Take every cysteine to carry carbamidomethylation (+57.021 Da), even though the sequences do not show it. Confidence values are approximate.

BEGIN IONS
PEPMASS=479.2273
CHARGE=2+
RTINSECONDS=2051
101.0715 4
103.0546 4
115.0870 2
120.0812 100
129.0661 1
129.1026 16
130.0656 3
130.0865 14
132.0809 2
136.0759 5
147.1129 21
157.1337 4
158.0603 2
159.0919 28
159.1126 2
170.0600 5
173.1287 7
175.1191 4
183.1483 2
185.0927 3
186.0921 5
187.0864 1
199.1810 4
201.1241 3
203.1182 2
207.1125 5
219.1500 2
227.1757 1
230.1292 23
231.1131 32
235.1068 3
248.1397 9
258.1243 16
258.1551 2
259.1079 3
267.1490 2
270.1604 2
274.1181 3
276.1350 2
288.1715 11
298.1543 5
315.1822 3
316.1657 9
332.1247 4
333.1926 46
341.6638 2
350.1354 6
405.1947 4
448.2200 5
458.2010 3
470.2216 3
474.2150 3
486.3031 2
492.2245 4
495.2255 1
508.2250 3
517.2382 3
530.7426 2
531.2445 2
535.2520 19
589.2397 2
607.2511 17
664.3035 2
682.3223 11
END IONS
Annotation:
m/z 147.1129: y1 +K
m/z 333.1926: y2 +W
m/z 448.2200: y3 +D
m/z 535.2520: y4 +S
m/z 682.3223: y5 +F
m/z 341.6638: y5^2
m/z 276.1350: b2 +QF
m/z 129.1026: y1-18
m/z 130.0865: y1-17
m/z 315.1822: y2-18
m/z 316.1657: y2-17
m/z 517.2382: y4-18
m/z 664.3035: y5-18
m/z 258.1243: b2-18
m/z 259.1079: b2-17
m/z 405.1947: b3-18
m/z 492.2245: b4-18
m/z 607.2511: b5-18
m/z 101.0715: a1
m/z 248.1397: a2
m/z 470.2216: precursor-18^2
m/z 207.1125: int. FS-28
m/z 235.1068: int. FS
m/z 332.1247: int. FSD-18
m/z 350.1354: int. FSD
m/z 120.0812: imm(F)
m/z 159.0919: imm(W)
Peptide call: QFFSDWK
Assignment confidence: 99%
Modified residues: none
Formula: C47H60N10O12
Calculated monoisotopic mass: 956.4392 Da
Bonds covered: 5 of 6
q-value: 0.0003
Measured neutral mass: 956.440 Da
Order not fixed by the main ion series: Q1-F2

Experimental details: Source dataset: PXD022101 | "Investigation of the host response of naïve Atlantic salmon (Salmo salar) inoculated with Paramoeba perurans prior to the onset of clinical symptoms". organism=Salmo salar. Proteolytic enzyme: trypsin. Which instrument and fragmentation? Q Exactive and HCD.